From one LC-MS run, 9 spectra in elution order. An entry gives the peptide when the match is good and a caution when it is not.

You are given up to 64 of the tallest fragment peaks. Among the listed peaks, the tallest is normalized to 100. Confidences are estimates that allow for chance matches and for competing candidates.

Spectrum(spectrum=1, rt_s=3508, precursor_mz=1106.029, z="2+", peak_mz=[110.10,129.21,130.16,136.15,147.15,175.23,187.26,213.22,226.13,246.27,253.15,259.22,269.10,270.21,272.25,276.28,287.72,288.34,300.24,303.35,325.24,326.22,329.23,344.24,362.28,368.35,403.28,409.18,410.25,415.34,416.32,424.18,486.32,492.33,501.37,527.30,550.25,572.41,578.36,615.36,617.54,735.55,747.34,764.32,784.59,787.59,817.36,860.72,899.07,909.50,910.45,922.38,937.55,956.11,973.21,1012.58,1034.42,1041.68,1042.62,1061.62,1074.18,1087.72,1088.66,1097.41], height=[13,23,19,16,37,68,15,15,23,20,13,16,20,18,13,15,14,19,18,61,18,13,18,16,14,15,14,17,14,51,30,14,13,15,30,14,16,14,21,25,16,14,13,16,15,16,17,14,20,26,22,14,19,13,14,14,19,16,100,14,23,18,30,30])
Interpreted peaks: 147.15 -> y1 +K, 246.27 -> y2 +V, 303.35 -> y3 +G, 416.32 -> y4 +I, 572.41 -> y6 +GV, 735.55 -> y7 +Y, 937.55 -> y9 +TT, 187.26 -> b2 +AD, 300.24 -> b3 +I, 415.34 -> b4 +D, 578.36 -> b5 +Y, 129.21 -> y1-H2O, 272.25 -> a3, 550.25 -> a5, 1097.41 -> precursor-H2O 2+, 136.15 -> Y immonium
Sequence: ADIDYNTSEAH[Carbamidomethyl]TTYGVIGVK (low); alternatively ADIDYNTSE[Carbamidomethyl]AHTTYGVIGVK (very low)
The fragments leave the site open.
Measured neutral mass: 2210.043 Da

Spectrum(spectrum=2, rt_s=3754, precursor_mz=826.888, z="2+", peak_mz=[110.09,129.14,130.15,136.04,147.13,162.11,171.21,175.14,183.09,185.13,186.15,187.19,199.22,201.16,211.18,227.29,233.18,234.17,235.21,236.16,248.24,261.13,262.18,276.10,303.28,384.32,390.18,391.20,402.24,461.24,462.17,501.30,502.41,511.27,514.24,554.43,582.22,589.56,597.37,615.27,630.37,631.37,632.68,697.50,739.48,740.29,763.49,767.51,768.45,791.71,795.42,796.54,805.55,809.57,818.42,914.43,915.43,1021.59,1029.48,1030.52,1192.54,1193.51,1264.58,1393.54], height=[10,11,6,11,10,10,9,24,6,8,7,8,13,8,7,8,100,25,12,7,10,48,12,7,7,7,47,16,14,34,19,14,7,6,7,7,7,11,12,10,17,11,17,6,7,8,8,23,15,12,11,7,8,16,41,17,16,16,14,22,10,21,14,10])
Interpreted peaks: 175.14 -> y1 +R, 303.28 -> y2 +Q, 402.24 -> y3 +V, 501.30 -> y4 +V, 630.37 -> y5 +E, 767.51 -> y6 +H, 914.43 -> y7 +F, 1029.48 -> y8 +D, 1192.54 -> y9 +Y, 261.13 -> b2 +[Delta:H(2)C(2)]-AY, 390.18 -> b3 +E, 461.24 -> b4 +A, 739.48 -> b6 +YD, 233.18 -> a2, 110.09 -> H immonium, 136.04 -> Y immonium, 391.20 -> b3 iso1
Sequence: [Delta:H(2)C(2)]-AYEAYDFHEVVQR (fairly high)
Calculated monoisotopic mass: 1651.7631 Da | Intensity explained: 43% | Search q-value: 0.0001 | Measured neutral mass: 1651.761 Da | Residues whose order the peaks leave open: A1-Y2

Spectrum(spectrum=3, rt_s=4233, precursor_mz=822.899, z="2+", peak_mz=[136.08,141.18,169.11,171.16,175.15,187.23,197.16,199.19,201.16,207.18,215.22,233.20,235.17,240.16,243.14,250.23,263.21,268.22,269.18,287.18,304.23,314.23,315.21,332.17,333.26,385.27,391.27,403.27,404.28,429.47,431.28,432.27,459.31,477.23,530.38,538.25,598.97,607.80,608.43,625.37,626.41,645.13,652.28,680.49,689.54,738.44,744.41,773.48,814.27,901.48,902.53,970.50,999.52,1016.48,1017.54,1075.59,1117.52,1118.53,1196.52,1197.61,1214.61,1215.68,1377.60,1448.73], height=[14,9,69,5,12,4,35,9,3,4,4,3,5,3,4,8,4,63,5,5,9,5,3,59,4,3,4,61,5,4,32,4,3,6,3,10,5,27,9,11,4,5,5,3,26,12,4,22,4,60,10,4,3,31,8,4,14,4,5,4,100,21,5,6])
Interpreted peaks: 175.15 -> y1 +R, 304.23 -> y2 +E, 391.27 -> y3 +S, 538.25 -> y4 +F, 625.37 -> y5 +S, 738.44 -> y6 +L, 901.48 -> y7 +Y, 1016.48 -> y8 +N[Deamidated], 1117.52 -> y9 +T, 1214.61 -> y10 +P, 607.80 -> y10 2+, 1377.60 -> y11 +Y, 689.54 -> y11 2+, 1448.73 -> y12 +A, 773.48 -> y13 2+ +P, 197.16 -> b2 +VP, 268.22 -> b3 +A, 431.28 -> b4 +Y, 744.41 -> b7 +PTN[Deamidated], 287.18 -> y2-NH3, 999.52 -> y8-NH3, 1196.52 -> y10-H2O, 250.23 -> b3-H2O, 169.11 -> a2, 240.16 -> a3, 403.27 -> a4, 136.08 -> Y immonium, 432.27 -> b4 iso1, 626.41 -> y5 iso1, 902.53 -> y7 iso1, 1017.54 -> y8 iso1, 1118.53 -> y9 iso1, 1215.68 -> y10 iso1
Sequence: VPAYPTN[Deamidated]YLSFSER (high)
Calculated monoisotopic mass: 1643.7831 Da | Intensity explained: 78% | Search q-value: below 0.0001 | Measured neutral mass: 1643.783 Da | Residues whose order the peaks leave open: none

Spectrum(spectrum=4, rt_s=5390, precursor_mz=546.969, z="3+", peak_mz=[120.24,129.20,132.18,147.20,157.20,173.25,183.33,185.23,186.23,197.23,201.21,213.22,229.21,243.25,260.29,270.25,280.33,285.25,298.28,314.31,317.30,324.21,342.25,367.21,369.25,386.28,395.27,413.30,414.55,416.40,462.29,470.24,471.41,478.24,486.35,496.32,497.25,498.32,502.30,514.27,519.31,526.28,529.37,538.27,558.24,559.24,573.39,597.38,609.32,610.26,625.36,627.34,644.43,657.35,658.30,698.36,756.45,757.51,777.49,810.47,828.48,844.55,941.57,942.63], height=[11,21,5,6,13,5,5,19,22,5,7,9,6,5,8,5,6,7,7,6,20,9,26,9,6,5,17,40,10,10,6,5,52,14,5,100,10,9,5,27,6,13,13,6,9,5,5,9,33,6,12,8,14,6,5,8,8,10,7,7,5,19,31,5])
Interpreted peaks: 132.18 -> y1 +I, 260.29 -> y2 +K, 317.30 -> y3 +G, 416.40 -> y4 +V, 529.37 -> y5 +L, 644.43 -> y6 +D, 757.51 -> y7 +L, 844.55 -> y8 +S, 941.57 -> y9 +P, 471.41 -> y9 2+, 213.22 -> b2 +[Delta:H(2)C(2)]-EG, 342.25 -> b3 +E, 413.30 -> b4 +A, 514.27 -> b5 +T, 627.34 -> b6 +L, 698.36 -> b7 +A, 243.25 -> y2-NH3, 324.21 -> b3-H2O, 395.27 -> b4-H2O, 496.32 -> b5-H2O, 609.32 -> b6-H2O, 777.49 -> b8-H2O, 185.23 -> a2, 497.25 -> b5-H2O iso1, 610.26 -> b6-H2O iso1, 942.63 -> y9 iso1
Sequence: [Delta:H(2)C(2)]-EGEATLAPSLDLVGKI (fairly high)
Calculated monoisotopic mass: 1637.8876 Da | Intensity explained: 63% | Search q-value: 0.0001 | Measured neutral mass: 1637.885 Da | Residues whose order the peaks leave open: E1-G2

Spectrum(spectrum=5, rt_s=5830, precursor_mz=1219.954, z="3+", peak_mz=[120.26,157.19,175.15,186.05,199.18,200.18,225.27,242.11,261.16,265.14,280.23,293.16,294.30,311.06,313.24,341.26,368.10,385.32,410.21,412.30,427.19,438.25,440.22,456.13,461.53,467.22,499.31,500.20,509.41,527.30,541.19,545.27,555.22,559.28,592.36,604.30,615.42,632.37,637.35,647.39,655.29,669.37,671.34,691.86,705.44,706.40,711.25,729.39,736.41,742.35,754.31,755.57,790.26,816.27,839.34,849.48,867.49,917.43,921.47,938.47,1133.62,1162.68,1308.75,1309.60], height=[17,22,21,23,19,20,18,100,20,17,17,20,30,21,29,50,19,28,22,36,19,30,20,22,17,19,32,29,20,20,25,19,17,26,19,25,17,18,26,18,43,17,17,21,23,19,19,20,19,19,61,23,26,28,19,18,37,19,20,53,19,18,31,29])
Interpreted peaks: none made
Sequence: no confident match
Measured neutral mass: 3656.840 Da

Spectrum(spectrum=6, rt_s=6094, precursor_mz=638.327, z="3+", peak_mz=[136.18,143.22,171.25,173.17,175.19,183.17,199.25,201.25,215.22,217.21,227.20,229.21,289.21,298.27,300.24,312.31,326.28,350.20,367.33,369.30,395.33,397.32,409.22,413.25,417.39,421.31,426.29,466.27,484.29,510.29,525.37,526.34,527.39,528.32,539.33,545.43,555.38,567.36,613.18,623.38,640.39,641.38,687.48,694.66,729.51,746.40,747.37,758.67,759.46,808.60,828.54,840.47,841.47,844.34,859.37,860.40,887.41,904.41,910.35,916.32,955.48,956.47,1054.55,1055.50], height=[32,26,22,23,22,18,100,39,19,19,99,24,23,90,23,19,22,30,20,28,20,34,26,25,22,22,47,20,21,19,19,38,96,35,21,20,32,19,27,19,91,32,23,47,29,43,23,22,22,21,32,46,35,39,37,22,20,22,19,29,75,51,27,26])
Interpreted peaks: 289.21 -> y2 +RN, 426.29 -> y3 +H, 527.39 -> y4 +T, 640.39 -> y5 +L, 840.47 -> y7 +SI, 955.48 -> y8 +D, 1054.55 -> y9 +V, 613.18 -> y11 2+ +GL, 694.66 -> y12 2+ +Y, 808.60 -> y14 2+ +VE, 844.34 -> y15 2+ +A, 227.20 -> b2 +PE, 298.27 -> b3 +A, 397.32 -> b4 +V, 526.34 -> b5 +E, 746.40 -> b7 +YG, 859.37 -> b8 +L, 510.29 -> y4-NH3, 623.38 -> y5-NH3, 199.25 -> a2, 369.30 -> a4, 409.22 -> y3-NH3 or y11 3+, 136.18 -> Y immonium, 528.32 -> y4 iso1, 641.38 -> y5 iso1, 747.37 -> b7 iso1, 860.40 -> b8 iso1, 956.47 -> y8 iso1
Sequence: PEAVEYGLVDSILTHRN (fairly high)
Calculated monoisotopic mass: 1911.9690 Da | Intensity explained: 60% | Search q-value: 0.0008 | Measured neutral mass: 1911.959 Da | Cleavage: one end was not made by the enzyme | Residues whose order the peaks leave open: P1-E2, S11-I12, R16-N17

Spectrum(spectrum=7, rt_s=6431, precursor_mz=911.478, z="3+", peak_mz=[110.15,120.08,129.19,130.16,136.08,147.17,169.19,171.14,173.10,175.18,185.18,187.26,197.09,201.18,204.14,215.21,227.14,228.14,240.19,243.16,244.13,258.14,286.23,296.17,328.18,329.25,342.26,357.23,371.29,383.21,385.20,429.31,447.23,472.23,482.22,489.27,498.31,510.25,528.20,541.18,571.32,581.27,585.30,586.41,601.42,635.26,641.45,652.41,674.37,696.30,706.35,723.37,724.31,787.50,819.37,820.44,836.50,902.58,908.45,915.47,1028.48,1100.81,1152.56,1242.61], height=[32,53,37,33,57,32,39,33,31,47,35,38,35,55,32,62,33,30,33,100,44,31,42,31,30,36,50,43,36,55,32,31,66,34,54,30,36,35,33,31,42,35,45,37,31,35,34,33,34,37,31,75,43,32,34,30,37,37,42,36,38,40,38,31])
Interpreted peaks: 175.18 -> y1 +R, 635.26 -> y5, 902.58 -> y8 +IPG, 1152.56 -> y20 2+, 243.16 -> b2 +EL, 429.31 -> b4 +AD, 585.30 -> b5 +R, 915.47 -> b16 2+, 215.21 -> a2, 286.23 -> a3, 120.08 -> F immonium, 136.08 -> Y immonium
Sequence: ELADRVAAQLYWQGEVIPGEIAFR isolated at M+1 (very low); alternatively ADSTPLMYQGLEVGELTKLTLNPGGK (very low)
Different peptides fit this precursor.
Measured neutral mass: 2731.412 Da (M+1 peak)

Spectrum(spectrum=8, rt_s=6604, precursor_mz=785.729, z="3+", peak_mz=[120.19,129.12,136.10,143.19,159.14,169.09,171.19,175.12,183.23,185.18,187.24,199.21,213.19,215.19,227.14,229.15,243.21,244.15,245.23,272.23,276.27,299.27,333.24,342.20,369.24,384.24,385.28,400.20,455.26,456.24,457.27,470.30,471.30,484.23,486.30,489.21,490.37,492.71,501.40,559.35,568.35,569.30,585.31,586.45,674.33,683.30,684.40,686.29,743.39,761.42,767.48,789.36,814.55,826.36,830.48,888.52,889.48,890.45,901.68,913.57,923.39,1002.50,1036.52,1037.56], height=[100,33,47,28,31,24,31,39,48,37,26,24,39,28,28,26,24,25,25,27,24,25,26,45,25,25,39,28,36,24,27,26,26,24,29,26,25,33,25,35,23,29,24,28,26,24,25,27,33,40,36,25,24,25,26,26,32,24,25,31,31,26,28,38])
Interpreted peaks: none made
Sequence: none found
Measured neutral mass: 2354.165 Da

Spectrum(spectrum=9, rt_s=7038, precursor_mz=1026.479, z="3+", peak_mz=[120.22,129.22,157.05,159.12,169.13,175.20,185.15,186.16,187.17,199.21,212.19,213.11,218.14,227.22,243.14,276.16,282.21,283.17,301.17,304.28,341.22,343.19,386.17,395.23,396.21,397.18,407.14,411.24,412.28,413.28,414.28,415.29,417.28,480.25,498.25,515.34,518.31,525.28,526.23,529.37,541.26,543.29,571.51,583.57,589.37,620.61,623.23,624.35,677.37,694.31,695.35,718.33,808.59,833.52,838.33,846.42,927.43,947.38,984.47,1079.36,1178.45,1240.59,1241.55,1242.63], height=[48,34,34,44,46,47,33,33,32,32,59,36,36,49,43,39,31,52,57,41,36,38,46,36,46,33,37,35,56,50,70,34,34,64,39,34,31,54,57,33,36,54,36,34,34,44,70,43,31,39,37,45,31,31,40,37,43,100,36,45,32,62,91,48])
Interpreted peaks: 175.20 -> y1 +R, 304.28 -> y2 +E, 417.28 -> y3 +I, 518.31 -> y4 +T, 589.37 -> y5 +A, 718.33 -> y6 +E, 833.52 -> y7 +D, 947.38 -> y8 +N, 927.43 -> b8, 984.47 -> b9 +G, 838.33 -> b14 2+, 157.05 -> y1-H2O, 159.12 -> W immonium
Sequence: EAEVK[Carbamidomethyl]ELAGWMC[Carbamidomethyl]DVLDNINDEATIER (low)
Measured neutral mass: 3076.415 Da

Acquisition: The sample under study is from Salmonella phage SPN3US. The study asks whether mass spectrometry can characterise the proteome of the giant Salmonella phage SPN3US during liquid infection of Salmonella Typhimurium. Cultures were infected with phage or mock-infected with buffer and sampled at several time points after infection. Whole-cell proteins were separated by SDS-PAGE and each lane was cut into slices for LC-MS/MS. Recorded for this sample: material: cells; medium: M9CA medium with glucose. For digestion, trypsin was used. The experiment used Orbitrap Fusion Lumos as its mass spectrometer. Fragment m/z values are accurate only to about 0.5.